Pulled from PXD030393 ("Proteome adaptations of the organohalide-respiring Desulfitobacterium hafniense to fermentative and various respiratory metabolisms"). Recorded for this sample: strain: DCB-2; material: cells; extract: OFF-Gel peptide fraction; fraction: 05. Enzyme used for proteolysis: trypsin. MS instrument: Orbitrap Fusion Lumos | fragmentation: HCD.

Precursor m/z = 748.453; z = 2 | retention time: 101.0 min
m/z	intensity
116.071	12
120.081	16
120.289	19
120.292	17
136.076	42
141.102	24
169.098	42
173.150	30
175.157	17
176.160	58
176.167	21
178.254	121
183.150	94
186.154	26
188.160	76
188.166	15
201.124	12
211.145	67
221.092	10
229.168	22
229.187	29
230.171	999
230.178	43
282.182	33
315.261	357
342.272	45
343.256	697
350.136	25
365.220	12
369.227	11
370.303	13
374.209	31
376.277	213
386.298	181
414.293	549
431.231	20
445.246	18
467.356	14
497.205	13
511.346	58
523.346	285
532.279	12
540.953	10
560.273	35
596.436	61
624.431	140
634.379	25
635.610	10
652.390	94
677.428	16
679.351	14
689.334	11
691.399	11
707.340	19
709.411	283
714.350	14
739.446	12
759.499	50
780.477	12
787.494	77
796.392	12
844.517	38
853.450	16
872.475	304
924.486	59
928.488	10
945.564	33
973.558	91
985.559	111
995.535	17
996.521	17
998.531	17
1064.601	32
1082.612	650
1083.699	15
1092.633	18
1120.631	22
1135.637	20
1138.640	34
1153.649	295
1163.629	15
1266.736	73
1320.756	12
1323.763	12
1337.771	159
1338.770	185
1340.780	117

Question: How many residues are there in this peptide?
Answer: 9 amino acid residues.

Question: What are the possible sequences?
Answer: [+229.1629]-LAPLYGEFK[+229.1629] - high, 99%

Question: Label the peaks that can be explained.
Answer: 120.081 imm(F), 136.076 imm(Y), 141.102 internal-AP-CO, 169.098 internal-AP, 183.150 internal-PL-CO, 211.145 internal-PL, 221.092 internal-YG, 230.171 intact tag, 282.182 internal-APL, 315.261 a(1), 343.256 b(1), 350.136 internal-YGE, 374.209 internal-PLY, 376.277 y(1), 386.298 a(2), 414.293 b(2), 431.231 internal-PLYG, 445.246 internal-APLY, 497.205 internal-YGEF, 511.346 b(3), 523.346 y(2), 560.273 internal-PLYGE, 596.436 a(4), 624.431 b(4), 634.379 y(3)-H2O, 652.390 y(3), 691.399 y(4)-H2O, 707.340 internal-PLYGEF, 709.411 y(4), 739.446 precursor-H2O++, 759.499 a(5), 787.494 b(5), 844.517 b(6), 872.475 y(5), 945.564 a(7), 973.558 b(7), 985.559 y(6), 1064.601 y(7)-H2O, 1082.612 y(7), 1092.633 a(8), 1120.631 b(8), 1135.637 y(8)-H2O, 1153.649 y(8)

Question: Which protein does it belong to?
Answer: Peptidase M16 domain protein (Dhaf_3667, B8FQZ7), residues 201 to 209.

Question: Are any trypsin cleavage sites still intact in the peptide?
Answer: None.

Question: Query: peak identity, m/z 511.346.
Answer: The ion observed at m/z 511.346 is b(3). It represents the first 3 residues (LAP), charge 1+.

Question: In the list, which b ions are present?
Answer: b1, b2, b3, b4, b5, b6, b7 and b8.